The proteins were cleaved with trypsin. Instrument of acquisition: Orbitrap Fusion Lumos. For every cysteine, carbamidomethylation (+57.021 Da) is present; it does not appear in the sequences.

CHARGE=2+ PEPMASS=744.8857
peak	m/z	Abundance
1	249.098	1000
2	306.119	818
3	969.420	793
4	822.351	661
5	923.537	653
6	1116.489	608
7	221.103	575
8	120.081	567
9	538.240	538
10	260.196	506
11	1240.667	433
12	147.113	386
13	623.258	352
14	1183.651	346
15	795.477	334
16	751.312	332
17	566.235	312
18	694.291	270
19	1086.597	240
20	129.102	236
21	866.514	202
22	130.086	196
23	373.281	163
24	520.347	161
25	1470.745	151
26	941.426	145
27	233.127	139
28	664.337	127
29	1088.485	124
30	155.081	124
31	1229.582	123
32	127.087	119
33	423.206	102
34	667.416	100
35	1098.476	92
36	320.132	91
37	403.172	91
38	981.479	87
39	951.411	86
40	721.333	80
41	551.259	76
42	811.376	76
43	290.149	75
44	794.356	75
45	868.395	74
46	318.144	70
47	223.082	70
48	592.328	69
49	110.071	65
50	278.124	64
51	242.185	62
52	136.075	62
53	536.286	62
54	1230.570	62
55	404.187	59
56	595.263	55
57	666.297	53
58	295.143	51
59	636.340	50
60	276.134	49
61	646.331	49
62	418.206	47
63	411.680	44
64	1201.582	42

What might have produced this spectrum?
1) (pyro)-QHGPYGAGAFFILK (prob. 0.99)

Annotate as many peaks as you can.
110.07: H immonium
120.08: F immonium
127.09: internal GP-CO
129.10: y1-H2O
130.09: y1-NH3
136.08: Y immonium
147.11: y1
155.08: internal GP
221.10: a2
242.19: y2-H2O
249.10: b2
260.20: y2
276.13: internal GAF
278.12: a3
295.14: internal FF
306.12: b3
318.14: internal GPY
373.28: y3
403.17: b4
411.68: b9^2+
520.35: y4
538.24: a5
566.24: b5
592.33: y11^2+
595.26: a6
623.26: b6
666.30: a7
667.42: y5
694.29: b7
751.31: b8
794.36: a9
795.48: y7
822.35: b9
866.51: y8
923.54: y9
941.43: a10
951.41: b10-H2O
969.42: b10
1086.60: y10
1098.48: b11-H2O
1116.49: b11
1183.65: y11
1201.58: a12
1229.58: b12
1240.67: y12

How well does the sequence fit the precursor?
Since the calculated m/z is 744.8853, the error works out to +0.5 ppm.

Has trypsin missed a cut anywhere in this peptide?
Zero.

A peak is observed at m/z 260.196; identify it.
m/z 260.196 is y2: the last 2 residues (LK), charge 1+.